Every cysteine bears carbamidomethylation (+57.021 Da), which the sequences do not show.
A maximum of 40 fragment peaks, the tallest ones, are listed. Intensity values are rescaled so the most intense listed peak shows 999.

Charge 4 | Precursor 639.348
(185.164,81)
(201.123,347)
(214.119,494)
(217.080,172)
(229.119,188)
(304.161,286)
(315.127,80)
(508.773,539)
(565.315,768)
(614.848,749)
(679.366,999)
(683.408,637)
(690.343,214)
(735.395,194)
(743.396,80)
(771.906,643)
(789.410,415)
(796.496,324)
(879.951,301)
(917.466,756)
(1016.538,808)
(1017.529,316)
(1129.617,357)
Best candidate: VNIKEVLSEGQEVIVQVEKEER
ID confidence: confident, 99%
Other contenders: none
Chemical formula: C110H188N30O39 | Calculated mass: 2553.3650 Da | Intensity explained: 93% | Protein: Ribonuclease E (rne, Q88LM4) | Protein's organism: Pseudomonas putida | Order taken from the database: V1-N2, I3-V6, S8-E9, E18-E20, E21-R22
Fragment annotation:
mz,ion
201.12,internal LS
214.12,b2
217.08,internal SE
229.12,internal EV
304.16,y2
508.77,y8(2+)
565.32,y9(2+)
614.85,y10(2+)
679.37,y11(2+)
683.41,b6
690.34,y5
743.40,y12(2+)
771.91,y13(2+)
789.41,y6
796.50,b7
879.95,y15(2+)
917.47,y7
1016.54,y8
1129.62,y9

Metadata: Source species: Pseudomonas putida KT2440. Recorded for this sample: strain: PaW85 (KT2440 isogenic); material: whole cells; genotype: wild type; medium: M9 glucose + casamino acids; time: mid-log phase. Digested with trypsin. MS instrument: LTQ Orbitrap XL.